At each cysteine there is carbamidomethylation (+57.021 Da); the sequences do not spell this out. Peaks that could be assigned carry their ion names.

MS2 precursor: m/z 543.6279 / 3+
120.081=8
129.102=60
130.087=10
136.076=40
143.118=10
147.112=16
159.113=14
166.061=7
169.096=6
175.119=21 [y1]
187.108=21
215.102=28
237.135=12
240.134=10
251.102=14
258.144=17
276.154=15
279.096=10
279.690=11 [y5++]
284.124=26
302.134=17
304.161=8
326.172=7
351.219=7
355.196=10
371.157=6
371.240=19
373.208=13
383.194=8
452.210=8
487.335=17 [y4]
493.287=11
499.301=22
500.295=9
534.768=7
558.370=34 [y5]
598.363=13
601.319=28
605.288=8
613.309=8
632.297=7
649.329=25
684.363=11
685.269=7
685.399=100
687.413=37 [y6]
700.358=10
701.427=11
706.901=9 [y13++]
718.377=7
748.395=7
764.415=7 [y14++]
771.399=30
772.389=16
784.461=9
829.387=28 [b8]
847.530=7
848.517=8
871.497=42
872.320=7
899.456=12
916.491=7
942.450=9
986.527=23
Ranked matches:
* TDARAQEGLEAAIKR: confident
Precursor mass error: -1.4 ppm
Bond coverage: 7 of 14
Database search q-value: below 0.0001
From protein: Methylisocitrate lyase (BATR1942_10365, A0ABM5LYM6)
Protein's organism: Bacillus atrophaeus
Neutral mass: 1627.862 Da
Probable co-eluting peptide: VDSVSVQPVR (2+, m/z 543.30): 215.102 (b2), 302.134 (b3), 371.240 (y3), 499.301 (y4), 598.363 (y5), 685.399 (y6), 871.497 (y8), 986.527 (y9)

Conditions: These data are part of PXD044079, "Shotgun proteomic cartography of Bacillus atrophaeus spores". The sample was obtained from Bacillus atrophaeus ATCC 9372. Sample details: strain: ATCC 9372; material: spores; extract: SDS-PAGE single band, trypsin digest. Digest: trypsin. The instrument was Q Exactive HF.